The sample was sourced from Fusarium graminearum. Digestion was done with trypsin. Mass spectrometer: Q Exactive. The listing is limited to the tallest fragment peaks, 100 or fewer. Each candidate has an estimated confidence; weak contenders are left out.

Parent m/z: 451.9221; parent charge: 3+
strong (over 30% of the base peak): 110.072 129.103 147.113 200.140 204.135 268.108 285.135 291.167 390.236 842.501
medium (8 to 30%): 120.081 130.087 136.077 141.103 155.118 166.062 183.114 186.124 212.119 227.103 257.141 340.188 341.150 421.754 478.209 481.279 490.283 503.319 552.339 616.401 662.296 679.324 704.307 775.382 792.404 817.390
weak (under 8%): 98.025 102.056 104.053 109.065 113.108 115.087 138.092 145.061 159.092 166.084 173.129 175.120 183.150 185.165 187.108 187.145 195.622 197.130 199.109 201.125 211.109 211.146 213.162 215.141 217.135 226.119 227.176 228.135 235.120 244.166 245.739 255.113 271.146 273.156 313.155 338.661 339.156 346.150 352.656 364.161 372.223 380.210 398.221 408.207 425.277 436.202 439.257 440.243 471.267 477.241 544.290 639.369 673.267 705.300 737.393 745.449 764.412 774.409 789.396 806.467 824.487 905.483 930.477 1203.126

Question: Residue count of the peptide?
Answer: Residues: 12.

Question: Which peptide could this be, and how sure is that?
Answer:
  NLFHPELLVSGK, almost certain, 99%

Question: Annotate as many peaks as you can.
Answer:
mz,ion
102.056,imm E
110.072,imm H
120.081,imm F
129.103,y1-H2O
130.087,y1-NH3
145.061,internal-SG
147.113,y1
185.165,internal-LV-CO
186.124,y2-H2O
187.108,y2-NH3
195.622,y4++
199.109,internal-PE-CO
200.140,a2
204.135,y2
211.109,b2-NH3
213.162,internal-LV
227.103,internal-PE
227.176,internal-LL
228.135,b2
235.120,internal-HP
257.141,internal-FH-CO
273.156,y3-H2O
285.135,internal-FH
291.167,y3
340.188,internal-PEL
346.150,internal-HPE-H2O
364.161,internal-HPE
372.223,y4-H2O
390.236,y4
398.221,internal-LFH
421.754,y8++
481.279,y9-H2O++
490.283,y9++
503.319,y5
552.339,internal-PELLV
616.401,y6
639.369,internal-PELLVS
745.449,y7
824.487,y8-H2O
842.501,y8

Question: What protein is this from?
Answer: Tubulin alpha chain (FUG_LOCUS431766, A0A2H3G1Z7, Gibberella zeae), residues 86 to 97.

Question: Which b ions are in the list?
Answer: b2.

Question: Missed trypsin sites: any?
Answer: There are none.